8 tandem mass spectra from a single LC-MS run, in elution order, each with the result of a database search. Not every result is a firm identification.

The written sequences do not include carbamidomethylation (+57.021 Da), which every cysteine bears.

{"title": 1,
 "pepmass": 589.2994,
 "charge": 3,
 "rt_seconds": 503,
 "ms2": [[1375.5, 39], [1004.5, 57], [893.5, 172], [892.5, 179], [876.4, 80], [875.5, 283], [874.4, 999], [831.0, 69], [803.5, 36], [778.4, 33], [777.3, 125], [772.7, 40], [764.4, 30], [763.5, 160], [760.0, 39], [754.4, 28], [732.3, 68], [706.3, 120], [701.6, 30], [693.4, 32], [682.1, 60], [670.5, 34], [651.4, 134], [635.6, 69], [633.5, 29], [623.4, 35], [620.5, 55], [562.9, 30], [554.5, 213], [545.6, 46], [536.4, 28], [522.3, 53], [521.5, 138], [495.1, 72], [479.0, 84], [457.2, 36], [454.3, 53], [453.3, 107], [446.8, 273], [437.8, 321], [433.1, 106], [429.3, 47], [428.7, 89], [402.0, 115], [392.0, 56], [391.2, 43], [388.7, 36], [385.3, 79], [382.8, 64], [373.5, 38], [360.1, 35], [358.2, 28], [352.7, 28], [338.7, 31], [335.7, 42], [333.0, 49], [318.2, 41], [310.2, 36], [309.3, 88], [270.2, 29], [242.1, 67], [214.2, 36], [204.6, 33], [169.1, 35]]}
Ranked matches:
1. [Formyl]-GRPPKAGAEPASEREVS (more likely than not)
2. GRPPK[Formyl]AGAEPASEREVS (less likely)
Observed mass: 1764.876 Da
Assigned peaks (top candidate): 706.3 -> y6 | 777.3 -> y7 | 874.4 -> y8 | 437.8 -> y8++ | 242.1 -> b2 | 318.2 -> b6++ | 763.5 -> b8 | 892.5 -> b9 | 446.8 -> b9++ | 521.5 -> b15+++ | 831.0 -> b16++ | 554.5 -> b16+++ | 428.7 -> y8-H2O++ | 309.3 -> b6-H2O++ | 214.2 -> a2 | 764.4 -> b8 isotope | 778.4 -> y7 isotope | 875.5 -> y8 isotope

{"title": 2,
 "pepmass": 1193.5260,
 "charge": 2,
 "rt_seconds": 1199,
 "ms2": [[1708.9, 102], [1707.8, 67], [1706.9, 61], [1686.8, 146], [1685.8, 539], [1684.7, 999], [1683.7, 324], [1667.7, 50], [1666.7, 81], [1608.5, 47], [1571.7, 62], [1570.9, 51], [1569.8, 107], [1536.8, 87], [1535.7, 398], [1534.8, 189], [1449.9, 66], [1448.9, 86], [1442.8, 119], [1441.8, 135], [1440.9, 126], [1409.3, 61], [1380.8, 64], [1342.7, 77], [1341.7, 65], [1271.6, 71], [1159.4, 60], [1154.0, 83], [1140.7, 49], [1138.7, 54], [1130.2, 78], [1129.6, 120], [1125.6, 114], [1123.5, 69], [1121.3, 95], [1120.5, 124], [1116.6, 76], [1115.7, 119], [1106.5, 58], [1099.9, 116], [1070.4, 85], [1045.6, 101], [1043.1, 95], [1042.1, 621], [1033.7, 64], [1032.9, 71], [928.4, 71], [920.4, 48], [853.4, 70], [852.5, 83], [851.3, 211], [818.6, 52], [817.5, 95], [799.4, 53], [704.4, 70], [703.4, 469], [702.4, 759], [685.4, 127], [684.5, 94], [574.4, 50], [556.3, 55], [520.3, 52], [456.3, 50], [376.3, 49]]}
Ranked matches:
1. GMDSCKGDSGGAFAVQ[Deamidated]DPNDKTK (more likely than not)
Observed mass: 2385.037 Da
Assigned peaks: 376.3 -> y3 | 702.4 -> y6 | 817.5 -> y7 | 1045.6 -> y9 | 1448.9 -> y14 | 1535.7 -> y15 | 1042.1 -> y20++ | 1099.9 -> y21++ | 851.3 -> b8 | 1123.5 -> b12 | 1341.7 -> b14 | 1569.8 -> b16 | 1684.7 -> b17 | 1120.5 -> b22++ | 684.5 -> y6-H2O | 685.4 -> y6-NH3 | 799.4 -> y7-H2O | 928.4 -> y8-H2O | 920.4 -> b9-H2O | 1106.5 -> b12-NH3 | 1666.7 -> b17-H2O | 818.6 -> y7 isotope | 1449.9 -> y14 isotope | 1536.8 -> y15 isotope | 1570.9 -> b16 isotope | 1685.8 -> b17 isotope

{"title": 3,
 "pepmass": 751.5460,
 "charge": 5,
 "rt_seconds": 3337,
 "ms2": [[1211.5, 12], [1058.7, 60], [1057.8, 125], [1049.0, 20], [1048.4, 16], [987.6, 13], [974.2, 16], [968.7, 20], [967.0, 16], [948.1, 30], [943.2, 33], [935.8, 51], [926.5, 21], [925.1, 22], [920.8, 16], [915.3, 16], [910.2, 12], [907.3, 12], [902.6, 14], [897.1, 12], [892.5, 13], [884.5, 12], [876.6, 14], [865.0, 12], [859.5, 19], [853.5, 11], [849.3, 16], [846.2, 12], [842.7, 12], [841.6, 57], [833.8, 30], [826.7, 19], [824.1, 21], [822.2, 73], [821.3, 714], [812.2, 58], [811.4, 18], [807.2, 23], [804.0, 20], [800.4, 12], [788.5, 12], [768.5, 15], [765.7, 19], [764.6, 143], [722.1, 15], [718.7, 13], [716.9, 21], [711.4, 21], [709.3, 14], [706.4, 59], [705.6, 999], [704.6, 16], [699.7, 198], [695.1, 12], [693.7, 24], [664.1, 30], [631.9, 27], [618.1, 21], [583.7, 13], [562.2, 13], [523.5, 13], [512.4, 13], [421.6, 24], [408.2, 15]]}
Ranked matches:
1. DHSHGPPLPQGPPPLLPM[Oxidation]SCSSCQHATFGTN[Deamidated]GAQR (more likely than not)
2. DHSHGPPLPQGPPPLLPM[Oxidation]SCSSCQHATFGTNGAQ[Deamidated]R (less likely)
Observed mass: 3752.694 Da
Assigned peaks (top candidate): 705.6 -> y19+++ | 764.6 -> b15++ | 821.3 -> b16++ | 943.2 -> b18++ | 926.5 -> y17-H2O++ | 699.7 -> y19-H2O+++ or y19-NH3+++ | 1057.8 -> y19++ or b20-H2O++

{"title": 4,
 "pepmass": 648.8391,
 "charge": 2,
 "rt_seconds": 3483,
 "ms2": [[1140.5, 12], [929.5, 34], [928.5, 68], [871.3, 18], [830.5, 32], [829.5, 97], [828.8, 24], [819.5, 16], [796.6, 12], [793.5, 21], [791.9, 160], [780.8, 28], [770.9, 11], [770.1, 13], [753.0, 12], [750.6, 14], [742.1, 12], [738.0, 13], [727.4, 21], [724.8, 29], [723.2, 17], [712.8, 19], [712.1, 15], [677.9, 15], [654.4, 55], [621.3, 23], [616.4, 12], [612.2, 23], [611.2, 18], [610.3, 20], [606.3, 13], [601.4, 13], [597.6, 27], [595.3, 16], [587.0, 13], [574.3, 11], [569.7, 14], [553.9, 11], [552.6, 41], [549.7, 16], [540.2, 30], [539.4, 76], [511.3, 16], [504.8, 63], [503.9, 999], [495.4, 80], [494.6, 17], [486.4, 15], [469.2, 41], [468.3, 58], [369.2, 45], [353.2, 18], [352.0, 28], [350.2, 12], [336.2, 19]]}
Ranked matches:
1. [Formyl]-FDPVRGEVPPR (more likely than not)
Observed mass: 1295.664 Da
Assigned peaks: 369.2 -> y3 | 468.3 -> y4 | 654.4 -> y6 | 503.9 -> y9++ | 829.5 -> b7 | 928.5 -> b8 | 793.5 -> y7-NH3 | 830.5 -> b7 isotope | 929.5 -> b8 isotope

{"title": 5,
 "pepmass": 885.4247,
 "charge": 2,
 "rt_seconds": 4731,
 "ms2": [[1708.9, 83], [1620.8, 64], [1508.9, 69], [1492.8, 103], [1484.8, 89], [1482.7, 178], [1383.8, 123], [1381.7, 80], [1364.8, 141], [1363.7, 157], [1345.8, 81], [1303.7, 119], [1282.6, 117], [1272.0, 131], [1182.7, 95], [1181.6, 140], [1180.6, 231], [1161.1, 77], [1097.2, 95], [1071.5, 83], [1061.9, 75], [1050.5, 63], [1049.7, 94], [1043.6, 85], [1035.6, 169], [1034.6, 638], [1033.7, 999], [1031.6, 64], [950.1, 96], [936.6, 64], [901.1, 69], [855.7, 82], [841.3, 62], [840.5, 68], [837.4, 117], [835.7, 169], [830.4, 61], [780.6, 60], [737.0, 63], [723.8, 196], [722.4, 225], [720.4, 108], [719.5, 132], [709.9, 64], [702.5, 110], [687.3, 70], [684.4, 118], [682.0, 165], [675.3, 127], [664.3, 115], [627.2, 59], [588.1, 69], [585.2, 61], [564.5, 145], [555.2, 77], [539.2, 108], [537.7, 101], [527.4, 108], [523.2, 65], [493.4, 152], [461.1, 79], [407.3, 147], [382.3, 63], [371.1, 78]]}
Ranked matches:
1. [Formyl]-KMTSNFPVDLSDYPK (highly likely)
Modifications: formylation on the N-terminus; Monoisotopic mass: 1768.8342 Da; Observed mass: 1768.835 Da
Assigned peaks: 407.3 -> y3 | 722.4 -> y6 | 837.4 -> y7 | 936.6 -> y8 | 1033.7 -> y9 | 1180.6 -> y10 | 1381.7 -> y12 | 1482.7 -> y13 | 1363.7 -> b12 | 371.1 -> b3-H2O | 719.5 -> b6-H2O | 1031.6 -> b9-NH3 | 1345.8 -> b12-H2O | 1034.6 -> y9 isotope | 1181.6 -> y10 isotope | 1364.8 -> b12 isotope

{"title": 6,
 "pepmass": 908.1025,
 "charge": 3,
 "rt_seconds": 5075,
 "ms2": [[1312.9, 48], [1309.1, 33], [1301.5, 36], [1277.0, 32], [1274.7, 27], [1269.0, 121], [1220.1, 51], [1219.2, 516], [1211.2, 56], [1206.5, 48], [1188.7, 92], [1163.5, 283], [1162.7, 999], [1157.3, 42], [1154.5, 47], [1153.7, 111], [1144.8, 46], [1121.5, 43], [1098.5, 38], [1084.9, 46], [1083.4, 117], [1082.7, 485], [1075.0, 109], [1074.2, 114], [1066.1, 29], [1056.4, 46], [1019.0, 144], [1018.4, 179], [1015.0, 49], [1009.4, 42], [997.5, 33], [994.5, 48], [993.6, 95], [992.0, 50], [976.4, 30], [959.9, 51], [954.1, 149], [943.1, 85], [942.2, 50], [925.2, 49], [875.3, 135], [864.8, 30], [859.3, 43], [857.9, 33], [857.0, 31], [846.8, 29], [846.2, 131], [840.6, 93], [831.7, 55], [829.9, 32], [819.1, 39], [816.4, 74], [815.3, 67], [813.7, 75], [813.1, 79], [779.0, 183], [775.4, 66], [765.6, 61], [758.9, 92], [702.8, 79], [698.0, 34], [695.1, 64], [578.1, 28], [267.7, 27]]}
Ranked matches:
1. VSVLCQENYLIQEGEEITCKD[Dehydrated]GR (about even)
2. VSVLCQENYLIQEGEEIT[Dehydrated]CKDGR (less likely)
Observed mass: 2721.286 Da
Assigned peaks (top candidate): 758.9 -> y13++ | 815.3 -> y14++ | 954.1 -> y16++ | 1018.4 -> y17++ | 1082.7 -> y18++ | 1162.7 -> y19++ | 1219.2 -> y20++ | 1269.0 -> y21++ | 846.2 -> y21+++ | 875.3 -> y22+++ | 816.4 -> b7 | 1206.5 -> b10 | 1274.7 -> b22++ | 1153.7 -> y19-H2O++ | 1188.7 -> b20-H2O++ or b10-H2O

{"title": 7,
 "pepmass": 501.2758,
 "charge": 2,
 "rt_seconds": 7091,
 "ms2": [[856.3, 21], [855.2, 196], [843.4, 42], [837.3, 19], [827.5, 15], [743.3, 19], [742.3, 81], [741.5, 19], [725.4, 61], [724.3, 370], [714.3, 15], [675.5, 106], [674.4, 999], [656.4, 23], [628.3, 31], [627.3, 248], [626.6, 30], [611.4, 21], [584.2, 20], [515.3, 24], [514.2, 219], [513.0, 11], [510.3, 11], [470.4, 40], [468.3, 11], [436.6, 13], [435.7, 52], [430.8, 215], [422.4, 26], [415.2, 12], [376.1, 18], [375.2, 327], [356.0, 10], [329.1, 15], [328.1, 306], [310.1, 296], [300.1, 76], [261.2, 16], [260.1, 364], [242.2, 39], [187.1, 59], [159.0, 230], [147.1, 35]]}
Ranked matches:
1. [Formyl]-LWWLDLK (highly likely)
Modifications: formylation on the N-terminus; Monoisotopic mass: 1000.5382 Da; Observed mass: 1000.537 Da
Assigned peaks: 147.1 -> y1 | 260.1 -> y2 | 375.2 -> y3 | 674.4 -> y5 | 430.8 -> y6++ | 328.1 -> b2 | 514.2 -> b3 | 627.3 -> b4 | 742.3 -> b5 | 242.2 -> y2-H2O | 470.4 -> y4-H2O | 656.4 -> y5-H2O | 843.4 -> y6-NH3 | 310.1 -> b2-H2O | 724.3 -> b5-H2O | 300.1 -> a2 | 159.0 -> imm(W) | 376.1 -> y3 isotope | 515.3 -> b3 isotope | 628.3 -> b4 isotope | 675.5 -> y5 isotope | 725.4 -> b5-H2O isotope | 743.3 -> b5 isotope

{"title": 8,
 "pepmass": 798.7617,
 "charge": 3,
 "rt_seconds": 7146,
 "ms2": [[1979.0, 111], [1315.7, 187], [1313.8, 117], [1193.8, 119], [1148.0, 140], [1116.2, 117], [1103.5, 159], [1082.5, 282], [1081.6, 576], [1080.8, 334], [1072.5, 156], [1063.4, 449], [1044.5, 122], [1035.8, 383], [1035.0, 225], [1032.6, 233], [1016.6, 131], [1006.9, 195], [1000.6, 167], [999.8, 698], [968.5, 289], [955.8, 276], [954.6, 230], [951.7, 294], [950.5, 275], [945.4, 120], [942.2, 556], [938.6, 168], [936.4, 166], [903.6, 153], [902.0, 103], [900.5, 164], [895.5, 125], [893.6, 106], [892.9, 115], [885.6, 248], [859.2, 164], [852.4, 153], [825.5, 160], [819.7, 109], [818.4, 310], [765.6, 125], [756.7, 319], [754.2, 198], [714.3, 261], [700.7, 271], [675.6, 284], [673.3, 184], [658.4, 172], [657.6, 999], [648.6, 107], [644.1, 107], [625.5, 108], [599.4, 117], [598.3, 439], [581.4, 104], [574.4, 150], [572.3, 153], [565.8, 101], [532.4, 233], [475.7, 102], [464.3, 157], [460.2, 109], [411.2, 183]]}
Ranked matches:
1. [Formyl]-VPTADLEDVLPLAEDITNILSK (about even)
2. VPT[Formyl]ADLEDVLPLAEDITNILSK (less likely)
Observed mass: 2393.263 Da
Assigned peaks (top candidate): 574.4 -> y5 | 675.6 -> y6 | 903.6 -> y8 | 1032.6 -> y9 | 1103.5 -> y10 | 1313.8 -> y12 | 657.6 -> y12++ | 714.3 -> y13++ | 885.6 -> y16++ | 942.2 -> y17++ | 999.8 -> y18++ | 1035.0 -> y19++ | 625.5 -> b6 | 968.5 -> b9 | 1081.6 -> b10 | 648.6 -> y12-H2O++ | 950.5 -> b9-H2O | 902.0 -> b17-H2O++ | 1082.5 -> b10 isotope

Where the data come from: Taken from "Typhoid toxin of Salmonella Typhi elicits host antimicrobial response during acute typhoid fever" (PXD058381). The specimen is from Homo sapiens. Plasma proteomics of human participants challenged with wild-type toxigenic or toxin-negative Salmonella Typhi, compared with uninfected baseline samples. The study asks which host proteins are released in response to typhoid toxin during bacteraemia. The sample: material: blood plasma, immunodepleted of 14 abundant proteins. Protease for the digest: trypsin. For these measurements the instrument was LTQ Orbitrap Elite and fragmentation was done by CID. Fragment m/z values are accurate only to about 0.5.